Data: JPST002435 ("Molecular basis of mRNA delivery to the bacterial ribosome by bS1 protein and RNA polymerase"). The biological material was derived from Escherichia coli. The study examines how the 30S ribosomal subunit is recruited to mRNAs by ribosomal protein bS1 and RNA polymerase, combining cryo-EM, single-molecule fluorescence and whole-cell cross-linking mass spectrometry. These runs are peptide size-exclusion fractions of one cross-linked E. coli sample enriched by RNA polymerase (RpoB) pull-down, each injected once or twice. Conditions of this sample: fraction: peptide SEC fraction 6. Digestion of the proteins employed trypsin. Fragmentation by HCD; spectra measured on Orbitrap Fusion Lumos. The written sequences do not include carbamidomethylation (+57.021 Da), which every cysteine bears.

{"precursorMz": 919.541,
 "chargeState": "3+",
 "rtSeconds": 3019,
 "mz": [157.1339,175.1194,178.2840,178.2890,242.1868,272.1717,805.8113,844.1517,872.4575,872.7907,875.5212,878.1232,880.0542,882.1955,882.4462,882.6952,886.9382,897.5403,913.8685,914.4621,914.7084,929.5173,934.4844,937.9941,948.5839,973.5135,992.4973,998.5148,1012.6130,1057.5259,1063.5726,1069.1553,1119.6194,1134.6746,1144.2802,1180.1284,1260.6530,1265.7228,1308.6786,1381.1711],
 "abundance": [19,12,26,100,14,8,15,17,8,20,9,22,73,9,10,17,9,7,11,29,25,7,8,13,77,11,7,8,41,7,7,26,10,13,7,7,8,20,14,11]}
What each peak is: 175.1194 (y1 +R), 880.0542 (y16++), 948.5839 (y17++ +H), 1012.6130 (y18++ +Q), 1069.1553 (y19++ +L), 1134.6746 (y20++ +M), 805.8113 (y21+++ +F), 1265.7228 (y22++ +D), 844.1517 (y22+++), 998.5148 (b8), 913.8685 (parent-NH3+++)
Shortlist:
1) LIDFMLQHPILINRPIVVTPLGTR: high
Modifications: none | Elemental formula: C128H214N34O31S | Theoretical neutral mass: 2755.5935 Da | Cleavages seen: 8 of 23 | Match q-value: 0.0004 | Protein match: Arsenate reductase (arsC, P0AB96) | Measured neutral mass: 2755.601 Da | Stretches of unproven order: P9-T23